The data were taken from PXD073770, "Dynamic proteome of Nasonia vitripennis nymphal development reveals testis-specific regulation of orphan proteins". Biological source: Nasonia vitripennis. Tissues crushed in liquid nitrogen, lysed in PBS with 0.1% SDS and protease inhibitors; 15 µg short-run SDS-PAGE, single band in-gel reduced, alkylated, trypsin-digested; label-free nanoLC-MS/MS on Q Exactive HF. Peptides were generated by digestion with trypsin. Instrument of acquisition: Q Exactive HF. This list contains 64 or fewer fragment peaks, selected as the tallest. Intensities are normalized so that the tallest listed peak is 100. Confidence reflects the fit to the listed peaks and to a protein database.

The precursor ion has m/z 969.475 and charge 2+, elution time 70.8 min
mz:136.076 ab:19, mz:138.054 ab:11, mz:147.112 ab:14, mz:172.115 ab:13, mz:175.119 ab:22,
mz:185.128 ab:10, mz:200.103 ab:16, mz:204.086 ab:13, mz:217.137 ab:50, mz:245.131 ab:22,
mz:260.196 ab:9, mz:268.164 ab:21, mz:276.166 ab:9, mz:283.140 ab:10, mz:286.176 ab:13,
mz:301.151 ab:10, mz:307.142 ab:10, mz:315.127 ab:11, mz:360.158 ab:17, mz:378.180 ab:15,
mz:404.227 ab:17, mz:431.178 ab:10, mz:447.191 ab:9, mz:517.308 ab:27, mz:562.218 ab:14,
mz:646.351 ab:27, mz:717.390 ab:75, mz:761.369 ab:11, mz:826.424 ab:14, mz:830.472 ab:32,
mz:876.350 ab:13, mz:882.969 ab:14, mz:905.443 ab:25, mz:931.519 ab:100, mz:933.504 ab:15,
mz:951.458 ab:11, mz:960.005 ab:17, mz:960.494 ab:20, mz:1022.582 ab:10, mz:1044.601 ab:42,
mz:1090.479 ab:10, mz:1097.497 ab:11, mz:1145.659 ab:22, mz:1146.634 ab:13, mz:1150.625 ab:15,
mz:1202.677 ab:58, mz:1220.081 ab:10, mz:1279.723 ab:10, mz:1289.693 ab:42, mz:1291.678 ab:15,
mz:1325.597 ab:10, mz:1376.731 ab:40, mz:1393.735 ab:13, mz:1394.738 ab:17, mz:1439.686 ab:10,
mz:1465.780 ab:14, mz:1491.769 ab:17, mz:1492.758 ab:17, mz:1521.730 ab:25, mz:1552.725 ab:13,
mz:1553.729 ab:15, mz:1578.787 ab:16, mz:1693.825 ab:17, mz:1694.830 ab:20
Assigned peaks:
y1+: 175.119
y2+: 276.166
y3+: 404.227
y4+: 517.308
y5+: 646.351
y6+: 717.390
y7+: 830.472
y8+: 931.519
y9+: 1044.601
y10+: 1145.659
y11+: 1202.677
y12+: 1289.693
y13+: 1376.731
y14+: 1491.769
y15+: 1578.787
y16+: 1693.825
b2+: 245.131
b3+: 360.158
b4+: 447.191
b5+: 562.218
b9-H2O+: 876.350
b11-H2O+: 1090.479
a2+: 217.137
IA internal: 185.128
TIA-H2O internal: 268.164
TIA internal: 286.176
LDSD internal: 431.178
y16+ isotope: 1694.830
Peptide: MLDSDSSGTITIAELQTR
Confidence in the match: 99%
Modifications: none
Theoretical neutral mass: 1936.9412 Da
Intensity explained: 61%
Bonds covered: 16 of 17
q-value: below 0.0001
Protein match: Glucosidase 2 subunit beta (A0A7M7H643)
Location: 239-256
Organism: Nasonia vitripennis
Precursor neutral mass: 1936.935 Da